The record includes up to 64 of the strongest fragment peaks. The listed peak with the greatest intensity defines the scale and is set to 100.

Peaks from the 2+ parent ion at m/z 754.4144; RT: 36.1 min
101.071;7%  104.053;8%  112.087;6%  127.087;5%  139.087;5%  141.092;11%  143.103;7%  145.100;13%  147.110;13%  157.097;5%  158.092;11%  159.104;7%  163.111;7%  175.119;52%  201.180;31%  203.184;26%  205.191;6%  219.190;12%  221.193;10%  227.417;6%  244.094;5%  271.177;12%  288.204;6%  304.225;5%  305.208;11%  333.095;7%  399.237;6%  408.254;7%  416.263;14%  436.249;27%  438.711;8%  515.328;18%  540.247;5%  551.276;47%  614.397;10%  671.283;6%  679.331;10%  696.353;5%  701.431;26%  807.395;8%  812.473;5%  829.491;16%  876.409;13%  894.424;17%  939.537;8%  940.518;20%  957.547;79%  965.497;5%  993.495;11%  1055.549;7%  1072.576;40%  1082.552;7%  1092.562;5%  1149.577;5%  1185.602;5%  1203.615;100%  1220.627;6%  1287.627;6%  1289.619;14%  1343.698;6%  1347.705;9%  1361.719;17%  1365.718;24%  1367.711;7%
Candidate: (+304.21)-MDQQSVVGAIR - very high
Modifications: an iTRAQ 8-plex tag on the N-terminus; Molecular formula: C56[13C]7H110N19[15N]O20S; Calculated mass: 1506.8131 Da; Mass error: +0.7 ppm; Matched intensity: 67%; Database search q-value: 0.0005; Precursor neutral mass: 1506.814 Da; Residues whose order the peaks leave open: none
Marked peaks: 101.071 is Imm-Q | 104.053 is Imm-M | 112.087 is Imm-R-NH3 | 157.097 is internal-VG | 158.092 is y(1)-NH3 | 175.119 is y(1) | 244.094 is internal-DQ | 271.177 is y(2)-NH3 | 288.204 is y(2) | 399.237 is y(4)-NH3 | 408.254 is a(1) | 416.263 is y(4) | 436.249 is b(1) | 515.328 is y(5) | 551.276 is b(2) | 614.397 is y(6) | 679.331 is b(3) | 701.431 is y(7) | 807.395 is b(4) | 812.473 is y(8)-NH3 | 829.491 is y(8) | 876.409 is b(5)-H2O | 894.424 is b(5) | 939.537 is y(9)-H2O | 940.518 is y(9)-NH3 | 957.547 is y(9) | 965.497 is a(6) | 993.495 is b(6) | 1055.549 is y(10)-NH3 | 1072.576 is y(10) | 1092.562 is b(7) | 1149.577 is b(8) | 1203.615 is b(9)-NH3 | 1220.627 is b(9)

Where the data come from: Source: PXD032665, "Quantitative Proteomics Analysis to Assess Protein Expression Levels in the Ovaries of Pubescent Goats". The analysed material came from Capra hircus. Conditions of this sample: strain: Anhui white goat; material: ovary; itraq mix: prepubertal and pubertal ovaries. Digest: trypsin. The instrument was Q Exactive HF.